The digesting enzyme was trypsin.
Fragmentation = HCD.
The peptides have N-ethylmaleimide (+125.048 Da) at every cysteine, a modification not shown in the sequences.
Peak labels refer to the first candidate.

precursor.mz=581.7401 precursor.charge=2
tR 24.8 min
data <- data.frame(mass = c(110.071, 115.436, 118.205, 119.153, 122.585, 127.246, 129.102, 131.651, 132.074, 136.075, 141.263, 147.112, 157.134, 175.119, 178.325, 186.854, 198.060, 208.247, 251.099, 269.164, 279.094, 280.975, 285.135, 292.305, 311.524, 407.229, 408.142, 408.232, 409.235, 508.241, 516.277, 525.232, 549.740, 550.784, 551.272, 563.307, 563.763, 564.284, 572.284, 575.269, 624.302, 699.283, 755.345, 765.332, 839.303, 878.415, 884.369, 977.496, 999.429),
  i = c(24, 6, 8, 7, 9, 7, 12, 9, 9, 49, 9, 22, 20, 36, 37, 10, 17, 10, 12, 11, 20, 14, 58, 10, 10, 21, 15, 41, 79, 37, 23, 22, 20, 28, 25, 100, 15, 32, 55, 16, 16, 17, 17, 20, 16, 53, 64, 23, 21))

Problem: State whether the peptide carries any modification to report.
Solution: Yes, this peptide carries oxidation on M4 and oxidation on M8.

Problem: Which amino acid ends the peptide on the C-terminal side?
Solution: K (lysine).

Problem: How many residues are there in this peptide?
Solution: Length: 9 residues.

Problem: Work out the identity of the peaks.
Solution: {"147.112": "y1+ +K", "755.345": "y6+", "884.369": "y7+ +E", "999.429": "y8+ +D", "279.094": "b2+ +YD", "408.142": "b3+ +E", "129.102": "y1-H2O+", "251.099": "a2+", "549.740": "p-CH4SO++", "136.075": "imm Y"}

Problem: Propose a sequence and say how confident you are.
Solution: YDEM[Oxidation]VSQM[Oxidation]K, probability 98%

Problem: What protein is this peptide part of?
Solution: RHTO0S02e05248g1_1 (RHTO0S_02e05248g, A0A061APK9, Rhodotorula toruloides), residues 23 to 31; number of other genes with the same peptide: 1.

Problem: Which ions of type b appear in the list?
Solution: b2 and b3.

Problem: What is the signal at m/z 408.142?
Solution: It is b3+ at m/z 408.142: the first 3 residues (YDE), charge 1+.

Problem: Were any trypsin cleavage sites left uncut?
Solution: None.